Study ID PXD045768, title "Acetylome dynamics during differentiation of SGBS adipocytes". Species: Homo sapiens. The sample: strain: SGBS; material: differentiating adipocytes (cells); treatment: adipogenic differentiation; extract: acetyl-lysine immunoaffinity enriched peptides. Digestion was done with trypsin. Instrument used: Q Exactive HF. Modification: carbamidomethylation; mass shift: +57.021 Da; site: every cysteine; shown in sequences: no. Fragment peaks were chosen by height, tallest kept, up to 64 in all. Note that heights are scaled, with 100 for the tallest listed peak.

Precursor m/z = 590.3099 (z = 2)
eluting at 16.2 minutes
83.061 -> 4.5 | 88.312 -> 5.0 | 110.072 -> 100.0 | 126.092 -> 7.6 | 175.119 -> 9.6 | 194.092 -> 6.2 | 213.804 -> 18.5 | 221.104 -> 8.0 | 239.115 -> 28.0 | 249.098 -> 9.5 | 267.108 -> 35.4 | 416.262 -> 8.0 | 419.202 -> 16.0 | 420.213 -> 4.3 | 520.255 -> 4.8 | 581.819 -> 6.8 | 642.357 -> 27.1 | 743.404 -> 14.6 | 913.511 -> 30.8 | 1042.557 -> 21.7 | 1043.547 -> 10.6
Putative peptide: HEK(ac)TPEQLR
Confidence: 0.99
Modifications: acetylation on K3; Monoisotopic mass: 1178.6044 Da; Mass error: +0.7 ppm; Matched intensity: 83%; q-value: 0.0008; Protein's organism: Homo sapiens; Neutral mass: 1178.605 Da; Peptide ends: one end was not made by the enzyme; Order not fixed by the main ion series: P5-E6, Q7-L8
Peak annotations:
- imm H, 110.07
- imm K(ac)-NH3, 126.09
- y1+, 175.12
- a2+, 239.12
- b2-H2O+, 249.10
- b2+, 267.11
- y3+, 416.26
- b3-H2O+, 419.20
- b4-H2O+, 520.26
- y5+, 642.36
- y6+, 743.40
- y7+, 913.51
- y8+, 1042.56